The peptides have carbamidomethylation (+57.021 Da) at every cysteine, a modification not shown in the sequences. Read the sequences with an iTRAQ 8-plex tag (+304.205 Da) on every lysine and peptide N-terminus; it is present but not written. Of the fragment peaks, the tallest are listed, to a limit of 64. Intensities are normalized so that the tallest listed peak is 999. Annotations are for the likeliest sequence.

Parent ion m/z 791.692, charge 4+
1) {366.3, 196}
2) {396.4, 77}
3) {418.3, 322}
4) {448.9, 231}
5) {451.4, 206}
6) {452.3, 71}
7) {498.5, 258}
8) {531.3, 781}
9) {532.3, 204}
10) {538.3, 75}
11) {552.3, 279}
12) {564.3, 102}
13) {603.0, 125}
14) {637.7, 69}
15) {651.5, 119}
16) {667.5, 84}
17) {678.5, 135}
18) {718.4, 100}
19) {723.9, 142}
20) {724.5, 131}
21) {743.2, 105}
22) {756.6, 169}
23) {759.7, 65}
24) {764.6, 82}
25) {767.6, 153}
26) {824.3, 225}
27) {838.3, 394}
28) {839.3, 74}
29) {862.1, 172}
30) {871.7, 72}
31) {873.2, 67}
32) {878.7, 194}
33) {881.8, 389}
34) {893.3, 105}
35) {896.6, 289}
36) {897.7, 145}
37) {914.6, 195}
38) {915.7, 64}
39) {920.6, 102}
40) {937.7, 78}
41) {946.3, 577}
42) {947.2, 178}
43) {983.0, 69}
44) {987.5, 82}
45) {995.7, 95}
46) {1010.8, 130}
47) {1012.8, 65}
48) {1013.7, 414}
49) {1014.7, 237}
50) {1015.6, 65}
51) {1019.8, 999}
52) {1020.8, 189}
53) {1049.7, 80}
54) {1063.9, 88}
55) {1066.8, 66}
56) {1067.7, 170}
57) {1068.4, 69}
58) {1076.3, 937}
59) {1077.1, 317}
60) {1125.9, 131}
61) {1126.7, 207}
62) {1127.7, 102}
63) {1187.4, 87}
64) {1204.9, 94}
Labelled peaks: 451.4 -> y1, 552.3 -> y2, 651.5 -> y3, 396.4 -> y5²⁺, 920.6 -> y6, 1067.7 -> y7, 603.0 -> y8²⁺, 667.5 -> y9²⁺, 723.9 -> y10²⁺, 767.6 -> y11²⁺, 824.3 -> y12²⁺, 881.8 -> y13²⁺, 946.3 -> y14²⁺, 1019.8 -> y15²⁺, 1076.3 -> y16²⁺, 1125.9 -> y17²⁺, 1204.9 -> y19²⁺, 878.7 -> y21³⁺, 418.3 -> b1, 531.3 -> b2, 756.6 -> b4, 914.6 -> b6, 1013.7 -> b7, 1126.7 -> b8, 759.7 -> b11²⁺, 1187.4 -> b18²⁺, 896.6 -> b6-H2O, 995.7 -> b7-H2O, 452.3 -> y1 13C, 532.3 -> b2 13C, 897.7 -> b6-H2O 13C, 915.7 -> b6 13C, 1014.7 -> b7 13C, 1127.7 -> b8 13C
Proposed peptide: LLPQGTVIFEDISIEHFEGT[Dehydrated]VTK
Posterior probability: 0.80
Alternative assignments: LLPQGTVIFEDISIEHFE[Dehydrated]GTVTK (0.10)
Same sequence; the site is what is uncertain.

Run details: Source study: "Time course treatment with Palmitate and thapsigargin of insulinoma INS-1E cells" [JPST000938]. Organism: Rattus rattus. The sample: material: INS-1E insulinoma cells; strain: INS-1E. The digest was prepared with trypsin. MS/MS on LTQ Orbitrap Velos, fragmentation by CID. Fragments were measured at unit resolution, so match them within 0.5 m/z.